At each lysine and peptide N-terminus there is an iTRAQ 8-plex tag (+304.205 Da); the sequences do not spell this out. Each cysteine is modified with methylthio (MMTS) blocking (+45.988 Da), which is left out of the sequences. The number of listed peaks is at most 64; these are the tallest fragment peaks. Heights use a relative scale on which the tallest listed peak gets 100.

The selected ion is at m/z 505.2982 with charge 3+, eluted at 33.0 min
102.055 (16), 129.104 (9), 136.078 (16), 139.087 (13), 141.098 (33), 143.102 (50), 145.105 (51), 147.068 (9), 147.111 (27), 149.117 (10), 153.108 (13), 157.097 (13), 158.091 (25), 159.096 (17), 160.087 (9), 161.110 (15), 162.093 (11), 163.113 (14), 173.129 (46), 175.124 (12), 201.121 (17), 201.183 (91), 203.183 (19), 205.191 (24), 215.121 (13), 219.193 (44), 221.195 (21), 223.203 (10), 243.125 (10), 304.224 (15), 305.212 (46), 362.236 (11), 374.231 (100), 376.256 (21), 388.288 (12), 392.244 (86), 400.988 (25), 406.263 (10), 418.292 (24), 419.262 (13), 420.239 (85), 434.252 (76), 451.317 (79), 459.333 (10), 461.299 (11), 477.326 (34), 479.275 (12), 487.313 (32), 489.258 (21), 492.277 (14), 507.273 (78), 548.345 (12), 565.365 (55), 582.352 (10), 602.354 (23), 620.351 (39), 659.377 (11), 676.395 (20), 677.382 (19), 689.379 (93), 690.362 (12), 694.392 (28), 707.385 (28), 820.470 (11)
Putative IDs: {"DSISIENK": "fairly high, 90%"}
Precursor mass error: +7.8 ppm; Explained intensity: 41%; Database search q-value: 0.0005; From protein: Peptidyl-prolyl cis-trans isomerase FKBP9 (FKBP9, O95302); Organism: Homo sapiens; Measured neutral mass: 1512.873 Da
Peak labels:
y1 +K 451.317
y2 +N 565.365
y3 +E 694.392
b1 +D 420.239
b2 +S 507.273
b3 +I 620.351
b4 +S 707.385
b5 +I 820.470
y2-NH3 548.345
y3-H2O 676.395
y3-NH3 677.382
b2-H2O 489.258
b3-H2O 602.354
b4-H2O 689.379
a1 392.244
a2 479.275
E immonium 102.055
intact tag 305.212

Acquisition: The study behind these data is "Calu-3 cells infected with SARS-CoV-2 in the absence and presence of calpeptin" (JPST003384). The sample derives from Homo sapiens. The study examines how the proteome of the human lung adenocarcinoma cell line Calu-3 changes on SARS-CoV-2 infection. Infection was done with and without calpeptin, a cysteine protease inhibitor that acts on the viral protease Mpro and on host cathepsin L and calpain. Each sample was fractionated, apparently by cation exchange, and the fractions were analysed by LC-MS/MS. Experimental condition: strain: Calu-3; material: cells. Proteolysis was carried out with trypsin. The peptides were measured on TripleTOF 5600.